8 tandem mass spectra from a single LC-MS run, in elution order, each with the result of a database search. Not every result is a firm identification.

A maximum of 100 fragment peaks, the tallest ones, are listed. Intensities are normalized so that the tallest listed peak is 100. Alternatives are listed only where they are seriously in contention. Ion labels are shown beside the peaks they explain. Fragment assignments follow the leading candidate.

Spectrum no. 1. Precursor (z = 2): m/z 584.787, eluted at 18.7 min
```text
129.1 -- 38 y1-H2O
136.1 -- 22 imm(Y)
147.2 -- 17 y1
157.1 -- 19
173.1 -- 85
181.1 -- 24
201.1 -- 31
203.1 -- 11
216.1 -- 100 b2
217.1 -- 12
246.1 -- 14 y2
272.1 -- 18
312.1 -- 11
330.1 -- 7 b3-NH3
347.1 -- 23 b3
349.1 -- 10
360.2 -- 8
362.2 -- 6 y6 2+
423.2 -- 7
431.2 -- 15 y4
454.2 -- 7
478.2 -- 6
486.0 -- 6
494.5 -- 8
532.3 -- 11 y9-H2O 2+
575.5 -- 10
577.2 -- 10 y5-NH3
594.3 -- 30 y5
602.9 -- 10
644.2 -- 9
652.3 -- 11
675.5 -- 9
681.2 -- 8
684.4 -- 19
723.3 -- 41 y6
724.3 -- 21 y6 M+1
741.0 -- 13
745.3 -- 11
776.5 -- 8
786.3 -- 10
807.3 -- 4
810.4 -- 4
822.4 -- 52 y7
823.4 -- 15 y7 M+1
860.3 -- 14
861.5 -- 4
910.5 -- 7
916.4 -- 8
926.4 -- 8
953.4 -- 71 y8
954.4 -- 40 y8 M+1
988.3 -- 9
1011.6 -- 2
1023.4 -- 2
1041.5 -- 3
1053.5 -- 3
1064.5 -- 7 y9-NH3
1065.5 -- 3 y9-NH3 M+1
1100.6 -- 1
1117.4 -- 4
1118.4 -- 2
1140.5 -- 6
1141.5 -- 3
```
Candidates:
  SQMVEYGQVK: secure, 99%

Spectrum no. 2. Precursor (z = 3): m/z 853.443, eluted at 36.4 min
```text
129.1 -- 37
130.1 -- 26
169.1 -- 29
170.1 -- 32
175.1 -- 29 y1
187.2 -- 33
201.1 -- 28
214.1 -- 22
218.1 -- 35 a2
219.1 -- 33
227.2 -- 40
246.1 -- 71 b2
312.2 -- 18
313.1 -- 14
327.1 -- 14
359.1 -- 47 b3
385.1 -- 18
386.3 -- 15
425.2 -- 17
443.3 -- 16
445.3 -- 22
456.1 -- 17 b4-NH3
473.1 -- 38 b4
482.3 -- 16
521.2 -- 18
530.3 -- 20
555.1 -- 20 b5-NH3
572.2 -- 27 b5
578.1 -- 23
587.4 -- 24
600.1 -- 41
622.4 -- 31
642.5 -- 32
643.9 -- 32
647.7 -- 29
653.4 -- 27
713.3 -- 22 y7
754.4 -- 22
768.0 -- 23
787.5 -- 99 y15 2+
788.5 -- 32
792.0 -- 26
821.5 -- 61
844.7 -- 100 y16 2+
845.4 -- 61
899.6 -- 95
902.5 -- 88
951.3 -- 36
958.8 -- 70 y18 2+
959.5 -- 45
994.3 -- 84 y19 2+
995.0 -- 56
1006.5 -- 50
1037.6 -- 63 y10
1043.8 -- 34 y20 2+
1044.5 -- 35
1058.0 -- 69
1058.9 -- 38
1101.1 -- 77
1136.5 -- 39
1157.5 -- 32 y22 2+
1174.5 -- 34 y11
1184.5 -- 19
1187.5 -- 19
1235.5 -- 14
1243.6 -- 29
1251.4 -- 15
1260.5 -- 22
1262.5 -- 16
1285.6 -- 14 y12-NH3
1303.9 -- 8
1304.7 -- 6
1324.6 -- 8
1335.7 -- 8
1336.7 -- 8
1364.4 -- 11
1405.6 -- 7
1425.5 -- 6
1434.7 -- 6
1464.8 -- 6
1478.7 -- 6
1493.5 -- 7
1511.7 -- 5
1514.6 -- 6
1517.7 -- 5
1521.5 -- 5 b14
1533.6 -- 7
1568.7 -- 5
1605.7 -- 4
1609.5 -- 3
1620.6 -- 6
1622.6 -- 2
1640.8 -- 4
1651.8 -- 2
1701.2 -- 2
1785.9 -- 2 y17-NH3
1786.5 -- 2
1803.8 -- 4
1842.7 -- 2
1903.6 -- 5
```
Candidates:
  NMINVALNN(+0.98)GTLQHPVKGVHTGSR: favoured, 65%
  NMINVALNNGTLQ(+0.98)HPVKGVHTGSR: outside chance, 15%
  NMINVALN(+0.98)NGTLQHPVKGVHTGSR: outside chance, 10%
The doubt is over which residue is modified.

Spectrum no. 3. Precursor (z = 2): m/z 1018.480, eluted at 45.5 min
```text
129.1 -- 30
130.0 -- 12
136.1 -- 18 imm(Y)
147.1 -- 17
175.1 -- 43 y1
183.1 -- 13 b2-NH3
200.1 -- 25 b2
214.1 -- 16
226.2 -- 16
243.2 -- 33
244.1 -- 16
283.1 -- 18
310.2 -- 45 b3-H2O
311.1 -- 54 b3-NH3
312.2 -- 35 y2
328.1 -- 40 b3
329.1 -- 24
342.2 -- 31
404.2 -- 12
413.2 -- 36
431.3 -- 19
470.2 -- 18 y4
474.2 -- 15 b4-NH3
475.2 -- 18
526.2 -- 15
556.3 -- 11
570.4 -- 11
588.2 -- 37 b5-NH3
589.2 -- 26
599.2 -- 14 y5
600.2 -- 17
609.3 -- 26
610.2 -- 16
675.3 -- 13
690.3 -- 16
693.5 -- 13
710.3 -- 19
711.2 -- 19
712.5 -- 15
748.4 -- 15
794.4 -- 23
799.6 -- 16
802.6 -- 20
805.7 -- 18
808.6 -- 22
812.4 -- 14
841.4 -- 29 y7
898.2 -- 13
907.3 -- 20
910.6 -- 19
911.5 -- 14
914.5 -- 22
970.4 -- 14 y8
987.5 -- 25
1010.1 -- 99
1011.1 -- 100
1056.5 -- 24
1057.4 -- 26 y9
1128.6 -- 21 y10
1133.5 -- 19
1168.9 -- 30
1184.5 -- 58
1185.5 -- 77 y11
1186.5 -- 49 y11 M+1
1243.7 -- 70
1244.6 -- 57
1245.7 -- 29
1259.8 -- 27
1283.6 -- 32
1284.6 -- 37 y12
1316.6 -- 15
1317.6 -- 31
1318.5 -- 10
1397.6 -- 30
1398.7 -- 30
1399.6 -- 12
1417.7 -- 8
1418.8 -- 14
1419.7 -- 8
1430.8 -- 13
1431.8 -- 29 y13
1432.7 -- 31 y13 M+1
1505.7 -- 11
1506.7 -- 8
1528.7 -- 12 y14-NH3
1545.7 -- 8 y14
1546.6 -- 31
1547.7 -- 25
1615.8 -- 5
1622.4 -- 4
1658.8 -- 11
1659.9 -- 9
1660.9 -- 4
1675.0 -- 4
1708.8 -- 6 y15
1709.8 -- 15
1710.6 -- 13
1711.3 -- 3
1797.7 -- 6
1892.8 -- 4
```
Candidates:
  QAQYNFVGASEQ(+0.98)LESAHR: secure, 98%

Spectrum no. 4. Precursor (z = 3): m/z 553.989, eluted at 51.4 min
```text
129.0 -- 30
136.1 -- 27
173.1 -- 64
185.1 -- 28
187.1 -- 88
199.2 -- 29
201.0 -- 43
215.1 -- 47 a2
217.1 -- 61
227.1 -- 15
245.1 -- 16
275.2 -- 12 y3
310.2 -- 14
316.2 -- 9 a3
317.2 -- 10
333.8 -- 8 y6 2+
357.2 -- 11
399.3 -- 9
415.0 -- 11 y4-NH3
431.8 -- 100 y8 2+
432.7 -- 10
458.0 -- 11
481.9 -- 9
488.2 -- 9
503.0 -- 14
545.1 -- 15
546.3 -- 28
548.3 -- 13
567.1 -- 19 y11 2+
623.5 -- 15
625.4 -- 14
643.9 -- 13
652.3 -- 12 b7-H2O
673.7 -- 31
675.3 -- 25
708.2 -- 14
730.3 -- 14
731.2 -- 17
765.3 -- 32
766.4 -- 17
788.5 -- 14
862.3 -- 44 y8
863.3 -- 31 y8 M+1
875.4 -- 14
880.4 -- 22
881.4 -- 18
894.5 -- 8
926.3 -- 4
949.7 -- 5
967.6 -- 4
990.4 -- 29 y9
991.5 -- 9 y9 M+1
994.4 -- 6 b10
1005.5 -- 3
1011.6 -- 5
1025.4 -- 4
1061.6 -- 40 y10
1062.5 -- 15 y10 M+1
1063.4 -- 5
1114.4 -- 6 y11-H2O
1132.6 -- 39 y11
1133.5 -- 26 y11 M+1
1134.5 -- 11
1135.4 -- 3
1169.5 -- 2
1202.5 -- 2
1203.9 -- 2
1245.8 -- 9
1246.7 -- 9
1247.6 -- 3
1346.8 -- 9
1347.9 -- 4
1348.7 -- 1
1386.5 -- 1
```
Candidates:
  EITIAAAKVPSFR(+0.98)AGK: favoured, 80%

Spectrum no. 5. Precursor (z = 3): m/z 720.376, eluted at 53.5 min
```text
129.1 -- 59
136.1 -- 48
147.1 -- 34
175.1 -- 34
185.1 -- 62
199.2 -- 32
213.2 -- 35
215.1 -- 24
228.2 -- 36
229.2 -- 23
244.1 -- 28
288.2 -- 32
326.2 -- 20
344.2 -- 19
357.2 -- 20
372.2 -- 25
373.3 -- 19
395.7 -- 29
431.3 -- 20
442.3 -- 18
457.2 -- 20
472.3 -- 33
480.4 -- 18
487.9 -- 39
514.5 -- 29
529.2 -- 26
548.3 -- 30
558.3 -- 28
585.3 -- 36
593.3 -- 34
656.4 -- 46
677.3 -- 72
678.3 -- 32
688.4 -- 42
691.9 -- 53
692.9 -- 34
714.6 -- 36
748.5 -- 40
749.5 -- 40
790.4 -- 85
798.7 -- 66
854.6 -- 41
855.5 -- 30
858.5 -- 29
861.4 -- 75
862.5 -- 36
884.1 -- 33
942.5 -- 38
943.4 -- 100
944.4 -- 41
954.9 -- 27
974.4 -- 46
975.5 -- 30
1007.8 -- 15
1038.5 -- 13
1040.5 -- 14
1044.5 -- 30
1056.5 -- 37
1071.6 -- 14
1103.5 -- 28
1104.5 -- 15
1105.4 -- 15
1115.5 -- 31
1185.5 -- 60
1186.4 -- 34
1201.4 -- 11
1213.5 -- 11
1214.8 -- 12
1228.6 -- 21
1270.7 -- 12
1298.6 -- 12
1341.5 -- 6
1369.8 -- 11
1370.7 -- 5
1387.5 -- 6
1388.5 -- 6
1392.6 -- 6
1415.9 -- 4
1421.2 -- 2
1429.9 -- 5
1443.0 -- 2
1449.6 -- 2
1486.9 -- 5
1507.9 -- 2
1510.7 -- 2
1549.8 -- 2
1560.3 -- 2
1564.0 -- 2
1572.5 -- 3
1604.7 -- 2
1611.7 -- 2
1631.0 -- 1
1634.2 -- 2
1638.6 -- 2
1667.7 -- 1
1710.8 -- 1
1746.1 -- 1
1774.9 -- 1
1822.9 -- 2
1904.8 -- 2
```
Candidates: no confident match

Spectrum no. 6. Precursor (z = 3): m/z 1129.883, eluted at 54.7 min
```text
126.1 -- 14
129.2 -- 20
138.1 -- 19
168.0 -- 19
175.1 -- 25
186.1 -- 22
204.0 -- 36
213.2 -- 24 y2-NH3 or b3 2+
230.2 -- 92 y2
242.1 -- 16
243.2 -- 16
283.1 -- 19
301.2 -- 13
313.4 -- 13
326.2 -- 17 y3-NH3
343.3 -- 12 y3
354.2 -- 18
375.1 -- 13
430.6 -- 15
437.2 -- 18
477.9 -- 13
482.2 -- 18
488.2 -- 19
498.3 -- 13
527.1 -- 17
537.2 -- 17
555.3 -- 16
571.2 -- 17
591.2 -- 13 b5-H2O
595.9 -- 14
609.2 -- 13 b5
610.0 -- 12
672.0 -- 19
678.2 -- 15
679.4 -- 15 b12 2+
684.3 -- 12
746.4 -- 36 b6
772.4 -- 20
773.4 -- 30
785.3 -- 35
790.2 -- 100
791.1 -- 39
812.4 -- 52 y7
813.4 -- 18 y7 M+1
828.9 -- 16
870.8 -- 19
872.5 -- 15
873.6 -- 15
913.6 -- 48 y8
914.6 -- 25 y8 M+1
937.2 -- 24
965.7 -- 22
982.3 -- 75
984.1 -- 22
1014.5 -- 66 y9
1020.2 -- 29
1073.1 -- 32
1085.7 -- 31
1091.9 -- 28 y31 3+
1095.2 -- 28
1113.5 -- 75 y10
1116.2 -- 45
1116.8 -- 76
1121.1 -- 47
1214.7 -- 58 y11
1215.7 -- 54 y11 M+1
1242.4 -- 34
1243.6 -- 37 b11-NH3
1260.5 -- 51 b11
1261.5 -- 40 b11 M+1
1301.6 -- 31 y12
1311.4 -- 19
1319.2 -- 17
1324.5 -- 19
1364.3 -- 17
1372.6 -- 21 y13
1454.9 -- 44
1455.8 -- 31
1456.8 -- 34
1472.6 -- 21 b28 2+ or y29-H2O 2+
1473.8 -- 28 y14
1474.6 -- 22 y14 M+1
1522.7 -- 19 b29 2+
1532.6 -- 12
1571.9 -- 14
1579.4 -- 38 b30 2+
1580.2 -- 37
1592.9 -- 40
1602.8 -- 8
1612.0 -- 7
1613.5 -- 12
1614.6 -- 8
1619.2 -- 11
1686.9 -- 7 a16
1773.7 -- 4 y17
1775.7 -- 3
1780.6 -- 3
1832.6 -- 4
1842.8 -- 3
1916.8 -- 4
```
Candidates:
  NYFLAHPMQSAPQGATAQTASTVTTPDRTLPN isolated at M+1: outside chance, 30%
  NYFLAHPMQ(+0.98)SAPQGATAQTASTVTTPDRTLPN: outside chance, 20%
  NYFLAHPMQSAPQ(+0.98)GATAQTASTVTTPDRTLPN: outside chance, 20%
  NYFLAHPMQSAPQGATAQ(+0.98)TASTVTTPDRTLPN: outside chance, 15%

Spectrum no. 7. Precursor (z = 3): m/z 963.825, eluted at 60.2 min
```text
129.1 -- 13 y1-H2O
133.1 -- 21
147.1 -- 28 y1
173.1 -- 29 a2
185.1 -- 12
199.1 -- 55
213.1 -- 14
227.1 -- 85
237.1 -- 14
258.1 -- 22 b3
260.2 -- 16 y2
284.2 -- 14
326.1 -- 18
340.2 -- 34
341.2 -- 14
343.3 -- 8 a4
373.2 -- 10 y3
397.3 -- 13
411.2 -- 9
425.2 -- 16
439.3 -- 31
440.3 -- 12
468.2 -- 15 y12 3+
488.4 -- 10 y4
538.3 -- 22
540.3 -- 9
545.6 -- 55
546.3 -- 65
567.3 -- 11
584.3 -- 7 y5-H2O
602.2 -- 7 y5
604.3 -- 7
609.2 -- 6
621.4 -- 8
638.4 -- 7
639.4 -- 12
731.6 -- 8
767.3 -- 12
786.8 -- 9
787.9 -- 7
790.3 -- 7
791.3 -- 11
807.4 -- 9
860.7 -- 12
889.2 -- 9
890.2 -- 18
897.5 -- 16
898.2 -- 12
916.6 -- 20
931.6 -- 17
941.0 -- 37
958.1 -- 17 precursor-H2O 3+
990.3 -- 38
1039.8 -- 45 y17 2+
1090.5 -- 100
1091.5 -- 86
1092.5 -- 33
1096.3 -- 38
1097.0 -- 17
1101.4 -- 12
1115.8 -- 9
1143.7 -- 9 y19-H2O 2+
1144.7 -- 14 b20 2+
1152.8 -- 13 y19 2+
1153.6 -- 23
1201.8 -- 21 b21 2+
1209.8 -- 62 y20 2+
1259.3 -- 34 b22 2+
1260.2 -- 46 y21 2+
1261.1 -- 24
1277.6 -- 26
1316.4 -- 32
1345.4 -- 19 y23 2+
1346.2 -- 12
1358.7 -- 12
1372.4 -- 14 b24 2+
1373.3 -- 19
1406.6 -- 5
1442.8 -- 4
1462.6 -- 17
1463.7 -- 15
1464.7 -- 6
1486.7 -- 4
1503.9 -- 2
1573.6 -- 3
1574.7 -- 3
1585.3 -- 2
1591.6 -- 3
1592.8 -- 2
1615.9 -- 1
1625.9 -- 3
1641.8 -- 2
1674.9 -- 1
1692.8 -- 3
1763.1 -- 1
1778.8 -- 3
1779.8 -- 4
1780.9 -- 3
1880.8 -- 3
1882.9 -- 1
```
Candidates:
  SLGITNPEEIDRYSLRQEAN(+0.98)NDILK: uncertain, 50%
  SLGITNPEEIDRYSLRQ(+0.98)EANNDILK: uncertain, 40%
The doubt is over which residue is modified.

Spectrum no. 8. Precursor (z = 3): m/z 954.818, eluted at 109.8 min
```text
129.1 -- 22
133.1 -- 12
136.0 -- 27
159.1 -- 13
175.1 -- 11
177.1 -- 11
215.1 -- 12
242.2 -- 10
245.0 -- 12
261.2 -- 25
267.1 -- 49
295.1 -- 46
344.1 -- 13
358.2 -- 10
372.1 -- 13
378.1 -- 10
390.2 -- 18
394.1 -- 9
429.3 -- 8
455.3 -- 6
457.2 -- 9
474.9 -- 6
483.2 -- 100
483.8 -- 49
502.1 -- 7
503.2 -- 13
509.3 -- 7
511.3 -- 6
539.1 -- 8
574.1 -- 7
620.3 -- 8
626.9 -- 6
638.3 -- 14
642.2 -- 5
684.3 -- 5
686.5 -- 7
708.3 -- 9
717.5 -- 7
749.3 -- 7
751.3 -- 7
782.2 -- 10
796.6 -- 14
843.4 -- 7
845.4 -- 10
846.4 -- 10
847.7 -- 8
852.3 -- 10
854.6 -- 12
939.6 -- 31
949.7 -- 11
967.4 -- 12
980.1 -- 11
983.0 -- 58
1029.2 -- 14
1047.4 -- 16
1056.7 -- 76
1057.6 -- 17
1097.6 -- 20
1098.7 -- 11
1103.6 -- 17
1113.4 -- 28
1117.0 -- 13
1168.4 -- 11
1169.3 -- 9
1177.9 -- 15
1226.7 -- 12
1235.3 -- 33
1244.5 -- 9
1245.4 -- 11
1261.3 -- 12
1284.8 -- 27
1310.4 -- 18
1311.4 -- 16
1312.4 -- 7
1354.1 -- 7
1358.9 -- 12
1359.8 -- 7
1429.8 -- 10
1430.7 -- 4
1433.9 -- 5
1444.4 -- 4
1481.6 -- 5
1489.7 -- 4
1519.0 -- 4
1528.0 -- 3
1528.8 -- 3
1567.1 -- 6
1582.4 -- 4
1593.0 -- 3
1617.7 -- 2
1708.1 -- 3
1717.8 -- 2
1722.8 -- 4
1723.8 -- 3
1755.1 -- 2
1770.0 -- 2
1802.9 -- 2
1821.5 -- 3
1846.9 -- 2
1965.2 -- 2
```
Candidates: unknown

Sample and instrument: The digestion used trypsin. Mass spectrometer: Orbitrap Fusion. Fragmentation method: HCD. MS2 resolution: low (0.5 m/z tolerance).